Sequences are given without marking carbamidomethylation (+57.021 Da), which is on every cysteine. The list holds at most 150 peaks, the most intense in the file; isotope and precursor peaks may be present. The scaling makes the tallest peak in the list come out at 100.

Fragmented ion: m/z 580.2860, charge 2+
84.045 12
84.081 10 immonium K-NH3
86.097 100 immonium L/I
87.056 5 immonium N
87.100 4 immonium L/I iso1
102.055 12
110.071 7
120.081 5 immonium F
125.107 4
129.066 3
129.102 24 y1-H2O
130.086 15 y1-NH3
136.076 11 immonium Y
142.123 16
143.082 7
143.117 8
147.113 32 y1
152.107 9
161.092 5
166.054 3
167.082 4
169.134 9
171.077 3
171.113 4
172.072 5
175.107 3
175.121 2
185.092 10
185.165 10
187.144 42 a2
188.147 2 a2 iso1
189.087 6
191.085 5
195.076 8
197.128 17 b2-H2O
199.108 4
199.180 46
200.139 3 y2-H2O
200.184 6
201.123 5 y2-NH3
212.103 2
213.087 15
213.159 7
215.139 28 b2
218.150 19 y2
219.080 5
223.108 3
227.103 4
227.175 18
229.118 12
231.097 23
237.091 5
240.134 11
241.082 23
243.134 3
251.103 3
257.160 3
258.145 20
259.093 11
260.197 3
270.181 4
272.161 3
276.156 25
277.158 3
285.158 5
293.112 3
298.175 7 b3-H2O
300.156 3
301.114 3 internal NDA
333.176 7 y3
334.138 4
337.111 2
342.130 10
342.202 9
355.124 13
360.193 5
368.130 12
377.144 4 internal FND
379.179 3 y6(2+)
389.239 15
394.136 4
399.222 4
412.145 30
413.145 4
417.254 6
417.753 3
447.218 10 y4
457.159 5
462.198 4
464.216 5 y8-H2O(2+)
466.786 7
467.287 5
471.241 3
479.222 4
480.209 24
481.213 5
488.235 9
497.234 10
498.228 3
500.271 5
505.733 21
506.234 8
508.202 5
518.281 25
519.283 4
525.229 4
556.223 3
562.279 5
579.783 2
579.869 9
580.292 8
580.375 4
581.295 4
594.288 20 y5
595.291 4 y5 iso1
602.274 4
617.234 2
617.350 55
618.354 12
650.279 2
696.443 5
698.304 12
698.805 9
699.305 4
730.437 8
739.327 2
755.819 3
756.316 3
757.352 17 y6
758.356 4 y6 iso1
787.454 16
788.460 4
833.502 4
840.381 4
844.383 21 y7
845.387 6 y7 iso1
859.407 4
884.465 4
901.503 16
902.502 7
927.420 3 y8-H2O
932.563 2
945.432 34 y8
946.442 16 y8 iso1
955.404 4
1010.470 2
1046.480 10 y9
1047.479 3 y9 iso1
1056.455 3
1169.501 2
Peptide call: LTTSYFNDAK 0.99
Formula: C52H78N12O18 | Explained intensity: 35% | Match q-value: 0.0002 | Order taken from the database: none

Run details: Sample: Psylliodes chrysocephalus. The sample: material: whole body, adult females (pool of 4). Protease used: trypsin. Tandem mass spectra were obtained on Q Exactive by means of HCD fragmentation.